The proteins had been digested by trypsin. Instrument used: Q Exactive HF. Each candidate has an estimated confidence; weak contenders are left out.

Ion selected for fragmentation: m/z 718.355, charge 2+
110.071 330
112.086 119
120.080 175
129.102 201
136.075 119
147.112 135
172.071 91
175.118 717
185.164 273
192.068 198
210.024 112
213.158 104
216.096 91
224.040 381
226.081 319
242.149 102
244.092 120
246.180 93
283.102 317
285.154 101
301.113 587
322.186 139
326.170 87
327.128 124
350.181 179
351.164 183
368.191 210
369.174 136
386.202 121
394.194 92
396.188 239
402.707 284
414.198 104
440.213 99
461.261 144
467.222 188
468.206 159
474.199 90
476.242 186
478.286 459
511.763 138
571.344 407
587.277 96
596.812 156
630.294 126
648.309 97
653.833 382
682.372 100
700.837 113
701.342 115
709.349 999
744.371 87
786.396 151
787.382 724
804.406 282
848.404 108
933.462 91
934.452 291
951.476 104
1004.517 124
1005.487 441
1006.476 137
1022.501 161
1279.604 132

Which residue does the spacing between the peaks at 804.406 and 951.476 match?
The gap comes to 147.070. The residue that fits is phenylalanine (F), residue mass 147.068.

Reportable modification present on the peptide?
Modifications to report: none.

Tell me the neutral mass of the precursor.
Computed: 1434.695 Da. Method: (m/z − 1.00728) × 2.

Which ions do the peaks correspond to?
y1: 175.118
y3: 478.286
y6: 804.406
y6++: 402.707
y7: 951.476
y7++: 476.242
y8++: 511.763
y10++: 596.812
y11++: 653.833
b2: 244.092
b3: 301.113
b4: 414.198
y3-NH3: 461.261
y6-H2O: 786.396
y6-NH3: 787.382
y6-NH3++: 394.194
y7-H2O: 933.462
y7-NH3: 934.452
y8-NH3: 1005.487
b2-H2O: 226.081
b3-H2O: 283.102
b4-H2O: 396.188
b5-H2O: 467.222
b5-NH3: 468.206
a2: 216.096
a4: 386.202
p-H2O++: 709.349
internal NG: 172.071
internal GIA: 242.149
internal NGI: 285.154
internal PND: 327.128
internal FPND: 474.199
internal PNDFR: 630.294
immonium R-NH3: 112.086
immonium F: 120.080

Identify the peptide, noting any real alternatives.
ENGIAFPNDFRR - 99%

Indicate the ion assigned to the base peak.
The peak at m/z 709.349 comes from p-H2O++, that is, the whole peptide after loss of water.